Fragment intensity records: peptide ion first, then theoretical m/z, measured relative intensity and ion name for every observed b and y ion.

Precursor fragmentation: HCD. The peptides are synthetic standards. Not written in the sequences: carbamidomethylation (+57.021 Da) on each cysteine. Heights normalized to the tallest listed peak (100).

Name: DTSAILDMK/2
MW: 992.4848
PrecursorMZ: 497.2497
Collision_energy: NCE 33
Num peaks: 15
147.113 27 y(1)
217.082 51 b(2)
278.153 100 y(2)
304.114 5 b(3)
310.178 5 y(5)++
345.696 1 y(6)++
375.151 10 b(4)
389.212 1 y(7)++
393.180 45 y(3)
439.736 1 y(8)++
506.264 54 y(4)
619.348 45 y(5)
690.385 35 y(6)
777.417 74 y(7)
878.465 1 y(8)

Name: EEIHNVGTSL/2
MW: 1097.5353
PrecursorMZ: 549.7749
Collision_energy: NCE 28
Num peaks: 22
110.071 3 immonium H
132.102 42 y(1)
219.134 100 y(2)
259.092 9 b(2)
320.182 5 y(3)
361.677 1 b(6)++
372.177 2 b(3)
377.203 3 y(4)
390.188 3 b(7)++
440.712 3 b(8)++
476.271 1 y(5)
484.228 2 b(9)++
509.235 13 b(4)
590.314 1 y(6)
623.278 18 b(5)
722.347 30 b(6)
727.373 3 y(7)
779.368 21 b(7)
840.457 5 y(8)
880.416 22 b(8)
967.448 10 b(9)
969.500 1 y(9)

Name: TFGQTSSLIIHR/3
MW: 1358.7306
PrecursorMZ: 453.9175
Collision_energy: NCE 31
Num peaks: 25
156.593 3 y(2)++
175.119 37 y(1)
213.135 5 y(3)++
249.123 26 b(2)
269.677 8 y(4)++
306.145 5 b(3)
312.178 53 y(2)
326.219 5 y(5)++
369.735 7 y(6)++
413.251 8 y(7)++
425.262 100 y(3)
434.203 6 b(4)
463.775 18 y(8)++
527.804 3 y(9)++
535.251 3 b(5)
538.346 78 y(4)
556.315 29 y(10)++
629.849 4 y(11)++
651.430 33 y(5)
709.315 1 b(7)
738.462 52 y(6)
822.399 1 b(8)
825.494 62 y(7)
926.542 74 y(8)
1111.622 1 y(10)

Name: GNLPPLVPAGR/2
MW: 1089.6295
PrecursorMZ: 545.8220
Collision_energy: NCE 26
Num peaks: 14
172.072 11 b(2)
285.156 5 b(3)
355.221 4 y(7)++
382.208 1 b(4)
400.230 8 y(4)
403.748 100 y(8)++
460.290 2 y(9)++
499.299 2 y(5)
592.345 1 b(6)
612.383 1 y(6)
691.414 2 b(7)
709.436 16 y(7)
806.488 25 y(8)
919.572 1 y(9)

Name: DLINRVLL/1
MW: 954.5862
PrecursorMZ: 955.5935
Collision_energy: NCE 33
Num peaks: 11
229.118 15 b(2)
245.186 3 y(2)
342.202 14 b(3)
456.245 5 b(4)
500.355 6 y(4)
612.346 35 b(5)
614.398 6 y(5)
711.415 9 b(6)
727.482 11 y(6)
824.499 18 b(7)
840.567 100 y(7)

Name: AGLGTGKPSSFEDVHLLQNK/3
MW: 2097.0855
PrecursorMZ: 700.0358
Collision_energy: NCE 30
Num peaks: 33
129.066 16 b(2)
147.113 41 y(1)
242.150 29 b(3)
261.156 35 y(2)
299.171 17 b(4)
376.724 53 y(6)++
389.214 19 y(3)
400.219 13 b(5)
426.259 55 y(7)++
483.772 13 y(8)++
502.298 37 y(4)
548.293 6 y(9)++
585.336 15 b(7)
615.382 48 y(5)
624.299 16 b(13)++
665.344 15 y(11)++
742.362 37 b(15)++
752.441 47 y(6)
757.386 100 y(13)++
798.904 25 b(16)++
821.433 13 y(14)++
849.944 27 y(15)++
851.510 9 y(7)
855.446 20 b(17)++
856.452 13 b(10)
900.468 17 y(16)++
919.476 12 b(18)++
928.979 34 y(17)++
966.537 11 y(8)
985.521 9 y(18)++
1247.590 29 b(13)
1346.659 15 b(14)
1513.765 15 y(13)

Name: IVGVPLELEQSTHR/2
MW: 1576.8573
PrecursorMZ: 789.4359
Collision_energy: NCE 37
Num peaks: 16
175.119 16 y(1)
213.160 39 b(2)
270.181 78 b(3)
312.178 3 y(2)
369.250 2 b(4)
413.226 2 y(3)
500.258 7 y(4)
556.788 3 y(9)++
605.315 12 y(10)++
628.316 14 y(5)
757.359 14 y(6)
870.443 19 y(7)
999.485 19 y(8)
1112.569 11 y(9)
1209.622 100 y(10)
1365.712 11 y(12)

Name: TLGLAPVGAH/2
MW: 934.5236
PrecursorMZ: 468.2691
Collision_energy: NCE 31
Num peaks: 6
156.077 84 y(1)
215.139 52 b(2)
272.160 33 b(3)
480.257 88 y(5)
551.294 46 y(6)
721.399 100 y(8)

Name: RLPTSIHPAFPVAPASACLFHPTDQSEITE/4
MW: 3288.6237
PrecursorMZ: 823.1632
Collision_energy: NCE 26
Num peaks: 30
148.060 17 y(1)
249.108 100 y(2)
362.192 10 y(3)
403.238 8 b(7)++
451.764 3 b(8)++
487.283 25 b(9)++
548.307 3 b(16)+++
560.817 55 b(10)++
609.343 6 b(11)++
658.877 30 b(12)++
668.409 4 b(6)
694.396 83 b(13)++
757.733 5 b(21)+++
778.441 7 b(15)++
805.468 23 b(7)
821.957 4 b(16)++
857.475 4 b(17)++
862.109 6 b(24)+++
904.795 9 b(25)+++
933.806 11 b(26)+++
937.491 4 b(18)++
973.558 6 b(9)
976.820 65 b(27)+++
1014.515 12 b(28)+++
1067.567 3 b(20)++
1120.626 15 b(10)
1136.096 10 b(21)++
1316.747 3 b(12)
1387.784 8 b(13)
1464.727 11 b(27)++